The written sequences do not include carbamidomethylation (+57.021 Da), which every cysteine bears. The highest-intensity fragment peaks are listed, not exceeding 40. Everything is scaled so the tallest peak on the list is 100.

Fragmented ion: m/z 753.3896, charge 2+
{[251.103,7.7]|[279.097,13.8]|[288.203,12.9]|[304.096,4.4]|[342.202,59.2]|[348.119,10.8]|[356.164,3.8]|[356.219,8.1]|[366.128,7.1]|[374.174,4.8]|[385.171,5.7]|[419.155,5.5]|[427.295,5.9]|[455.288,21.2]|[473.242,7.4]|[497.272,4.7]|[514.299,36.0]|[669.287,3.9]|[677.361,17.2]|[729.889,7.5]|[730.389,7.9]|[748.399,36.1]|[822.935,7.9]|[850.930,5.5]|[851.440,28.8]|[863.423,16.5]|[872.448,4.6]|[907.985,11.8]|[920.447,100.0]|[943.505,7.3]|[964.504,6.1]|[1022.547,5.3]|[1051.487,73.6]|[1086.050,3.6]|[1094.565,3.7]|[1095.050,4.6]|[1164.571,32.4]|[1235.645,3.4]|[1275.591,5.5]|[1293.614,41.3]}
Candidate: VIELMGDAYPELR, 99%
Elemental formula: C67H108N16O21S
Calculated mass: 1504.7596 Da
Mass error: +3.4 ppm
Matched intensity: 73%
Cleavages seen: 9 of 12
Assignments:
{[251.103,7.7] ?|[279.097,13.8] ?|[288.203,12.9] y2|[304.096,4.4] internal MGD|[342.202,59.2] b3|[348.119,10.8] ?|[356.164,3.8] internal ELM-H2O|[356.219,8.1] internal IEL|[366.128,7.1] ?|[374.174,4.8] internal ELM|[385.171,5.7] ?|[419.155,5.5] ?|[427.295,5.9] ?|[455.288,21.2] b4|[473.242,7.4] ?|[497.272,4.7] y4-NH3|[514.299,36.0] y4|[669.287,3.9] ?|[677.361,17.2] y5|[729.889,7.5] ?|[730.389,7.9] y6-H2O|[748.399,36.1] y6|[822.935,7.9] ?|[850.930,5.5] ?|[851.440,28.8] ?|[863.423,16.5] y7|[872.448,4.6] ?|[907.985,11.8] ?|[920.447,100.0] y8|[943.505,7.3] ?|[964.504,6.1] ?|[1022.547,5.3] ?|[1051.487,73.6] y9|[1086.050,3.6] ?|[1094.565,3.7] ?|[1095.050,4.6] ?|[1164.571,32.4] y10|[1235.645,3.4] ?|[1275.591,5.5] ?|[1293.614,41.3] y11}

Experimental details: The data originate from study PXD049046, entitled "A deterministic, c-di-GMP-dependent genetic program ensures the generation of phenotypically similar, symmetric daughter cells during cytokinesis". Sample species: Myxococcus xanthus. Recorded for this sample: material: cells; treatment: biotin 100 µM and cephalexin 35 µg/ml; time: 4 h; medium: 1% CTT liquid medium; extract: streptavidin enrichment of biotinylated proteins, on-bead tryptic digest. Digestion: trypsin. Mass spectrometer: Orbitrap Exploris 480. Fragmentation method: HCD.